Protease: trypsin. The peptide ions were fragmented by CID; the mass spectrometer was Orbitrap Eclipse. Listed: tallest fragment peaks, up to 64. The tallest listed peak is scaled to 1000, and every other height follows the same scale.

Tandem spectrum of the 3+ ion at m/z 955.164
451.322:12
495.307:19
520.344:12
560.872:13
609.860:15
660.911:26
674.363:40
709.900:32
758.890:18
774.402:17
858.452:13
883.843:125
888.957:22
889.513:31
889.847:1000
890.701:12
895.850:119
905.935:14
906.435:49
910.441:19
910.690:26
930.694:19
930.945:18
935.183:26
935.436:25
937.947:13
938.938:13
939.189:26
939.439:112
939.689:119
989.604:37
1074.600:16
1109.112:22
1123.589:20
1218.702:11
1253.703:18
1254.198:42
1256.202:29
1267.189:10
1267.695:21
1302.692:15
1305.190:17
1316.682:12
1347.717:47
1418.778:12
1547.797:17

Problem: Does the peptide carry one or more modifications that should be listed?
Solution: Yes, as follows: a TMTpro tag on the N-terminus, a TMTpro tag on K2, phosphorylation on S9, a TMTpro tag on K11, phosphorylation on S12 and a TMTpro tag on K13.

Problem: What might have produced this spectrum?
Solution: [+304.2071]-HK[+304.2071]DNEDAES[+79.9663]VK[+304.2071]S[+79.9663]K[+304.2071] [0.99]

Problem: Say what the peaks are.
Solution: [(451.322, "y1"), (495.307, "b3++"), (520.344, "y2-H3PO4"), (609.860, "y5-H3PO4++"), (674.363, "b6++"), (709.900, "y7-H3PO4++"), (758.890, "y7++"), (774.402, "b8++"), (858.452, "b10-H3PO4++"), (888.957, "y10-H3PO4++"), (937.947, "y10++"), (989.604, "b3"), (1074.600, "b11-H3PO4++"), (1123.589, "b11++"), (1316.682, "y5"), (1347.717, "b6"), (1547.797, "b8")]

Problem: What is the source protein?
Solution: Knob-associated histidine-rich protein (P13817), residues 395 to 407 (other genes whose proteins hold it: 2).